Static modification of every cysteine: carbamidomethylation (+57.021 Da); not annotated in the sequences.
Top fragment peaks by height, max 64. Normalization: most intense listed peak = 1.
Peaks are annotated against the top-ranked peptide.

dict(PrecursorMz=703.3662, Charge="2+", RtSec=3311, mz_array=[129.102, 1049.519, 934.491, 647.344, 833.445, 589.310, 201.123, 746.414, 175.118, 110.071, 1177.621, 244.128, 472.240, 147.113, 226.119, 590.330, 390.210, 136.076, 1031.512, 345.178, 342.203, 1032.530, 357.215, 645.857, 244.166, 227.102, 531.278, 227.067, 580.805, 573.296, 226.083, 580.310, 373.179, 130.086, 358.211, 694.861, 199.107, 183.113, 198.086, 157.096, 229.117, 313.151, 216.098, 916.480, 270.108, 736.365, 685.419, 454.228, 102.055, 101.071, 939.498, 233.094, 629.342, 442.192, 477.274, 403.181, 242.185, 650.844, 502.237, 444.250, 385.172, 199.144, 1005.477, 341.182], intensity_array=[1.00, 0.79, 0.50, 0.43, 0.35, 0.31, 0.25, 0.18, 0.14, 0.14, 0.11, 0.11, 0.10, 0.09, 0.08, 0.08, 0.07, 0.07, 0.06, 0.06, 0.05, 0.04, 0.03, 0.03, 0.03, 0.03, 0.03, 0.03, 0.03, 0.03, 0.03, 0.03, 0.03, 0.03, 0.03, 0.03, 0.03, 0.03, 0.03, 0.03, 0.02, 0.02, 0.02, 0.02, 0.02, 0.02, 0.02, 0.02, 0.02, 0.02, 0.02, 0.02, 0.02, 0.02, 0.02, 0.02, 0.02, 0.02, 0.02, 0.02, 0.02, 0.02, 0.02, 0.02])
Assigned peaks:
ion	m/z
int VG-28	129.10
y(10)	1049.52
y(9)	934.49
y(6)	647.34
y(8)	833.45
y(11)(2+)	589.31
a(2)	201.12
y(7)	746.41
y(1)	175.12
y(11)	1177.62
int KD	244.13
b(4)	472.24
y(5)	590.33
y(3)	390.21
y(10)-18	1031.51
int KDT	345.18
b(3)	357.22
y(12)(2+)	645.86
y(11)-18(2+)	580.31
y(3)-17	373.18
int SQ-18	198.09
int VG	157.10
b(2)	229.12
int SQ	216.10
y(9)-18	916.48
b(4)-18	454.23
imm(Q)	101.07
y(6)-18	629.34
int DTSV	403.18
int IK	242.19
Assignment: DIKDTSVGSLSQR [99%]
Modifications: none; Chemical formula: C57H100N18O23; Monoisotopic mass: 1404.7209 Da; Error: -2.2 ppm; Intensity explained: 81%; Bond coverage: 10 of 12; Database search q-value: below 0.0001; From protein: PSMD7 (MEDL_22434, A0A8S3RNU0); Order not fixed by the main ion series: S9-L10, S11-Q12

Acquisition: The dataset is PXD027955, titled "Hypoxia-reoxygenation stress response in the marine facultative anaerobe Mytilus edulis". Taxon: Mytilus edulis. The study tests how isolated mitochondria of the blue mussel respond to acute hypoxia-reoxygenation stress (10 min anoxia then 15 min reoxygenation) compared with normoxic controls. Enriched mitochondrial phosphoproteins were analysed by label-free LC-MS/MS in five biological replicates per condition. Digestive gland mitochondria; Pro-Q Diamond phosphoprotein enrichment; short SDS-PAGE, in-gel reduction, alkylation, trypsin digestion, StageTip cleanup; nano-LC reversed phase ESI-MS/MS on Q Exactive Plus, label-free. Recorded for this sample: material: digestive gland mitochondria; extract: phosphoprotein enrichment; treatment: hypoxia-reoxygenation (10 min anoxia, 15 min reoxygenation). Protein digestion was performed with trypsin.